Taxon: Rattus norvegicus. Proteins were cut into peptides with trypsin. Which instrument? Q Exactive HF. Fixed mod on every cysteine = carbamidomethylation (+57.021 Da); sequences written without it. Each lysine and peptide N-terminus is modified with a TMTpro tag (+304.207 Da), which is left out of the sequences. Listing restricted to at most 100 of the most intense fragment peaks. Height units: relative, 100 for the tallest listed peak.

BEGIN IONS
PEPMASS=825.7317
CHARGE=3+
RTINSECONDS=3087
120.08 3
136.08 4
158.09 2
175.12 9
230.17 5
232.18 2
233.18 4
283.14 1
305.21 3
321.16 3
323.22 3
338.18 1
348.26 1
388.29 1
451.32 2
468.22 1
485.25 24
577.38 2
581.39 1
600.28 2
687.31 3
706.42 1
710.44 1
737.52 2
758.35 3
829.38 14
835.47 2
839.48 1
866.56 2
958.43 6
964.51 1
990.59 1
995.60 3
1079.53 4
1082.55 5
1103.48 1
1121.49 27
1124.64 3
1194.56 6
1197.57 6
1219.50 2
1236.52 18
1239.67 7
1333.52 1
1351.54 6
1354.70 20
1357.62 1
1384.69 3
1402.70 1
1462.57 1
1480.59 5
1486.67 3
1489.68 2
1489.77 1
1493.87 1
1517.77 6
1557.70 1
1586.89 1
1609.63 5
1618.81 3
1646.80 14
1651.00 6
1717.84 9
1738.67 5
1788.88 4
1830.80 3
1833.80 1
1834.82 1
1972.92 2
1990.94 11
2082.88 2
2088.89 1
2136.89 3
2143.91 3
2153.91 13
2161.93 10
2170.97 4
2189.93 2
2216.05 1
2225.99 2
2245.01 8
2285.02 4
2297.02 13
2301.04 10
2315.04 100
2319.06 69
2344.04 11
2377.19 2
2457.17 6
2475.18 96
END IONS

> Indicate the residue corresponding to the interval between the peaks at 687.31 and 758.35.
Gap: 71.04 | Match: alanine (A) | Residue mass: 71.04

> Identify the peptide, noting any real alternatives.
1. KEEEDDYEAASDFYR, probability 99%

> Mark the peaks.
120.08 (Imm-F), 136.08 (Imm-Y), 158.09 (y1-NH3), 175.12 (y1), 305.21 (tag ion), 321.16 (y2-NH3), 338.18 (y2), 468.22 (y3-NH3), 485.25 (y3), 600.28 (y4), 687.31 (y5), 737.52 (b1), 758.35 (y6), 829.38 (y7), 866.56 (b2), 958.43 (y8), 995.60 (b3), 1103.48 (y9-H2O), 1121.49 (y9), 1124.64 (b4), 1219.50 (y10-NH3), 1236.52 (y10), 1239.67 (b5), 1333.52 (y11-H2O), 1351.54 (y11), 1354.70 (b6), 1462.57 (y12-H2O), 1480.59 (y12), 1489.77 (a7), 1517.77 (b7), 1609.63 (y13), 1618.81 (a8), 1646.80 (b8), 1717.84 (b9), 1738.67 (y14), 1788.88 (b10), 1972.92 (b12-H2O), 1990.94 (b12), 2475.18 (p)

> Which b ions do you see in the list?
b1, b2, b3, b4, b5, b6, b7, b8, b9, b10 and b12.

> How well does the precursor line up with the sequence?
The theoretical value, m/z 825.7318, yields a relative error of -0.1 ppm.

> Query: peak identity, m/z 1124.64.
You are looking at b4 at m/z 1124.64, which corresponds to the first 4 residues (KEEE), charge 1+.

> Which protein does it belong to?
Ribosomal protein S6 kinase delta-1 (Rps6kc1, A0A0G2KB60), residues 252 to 266.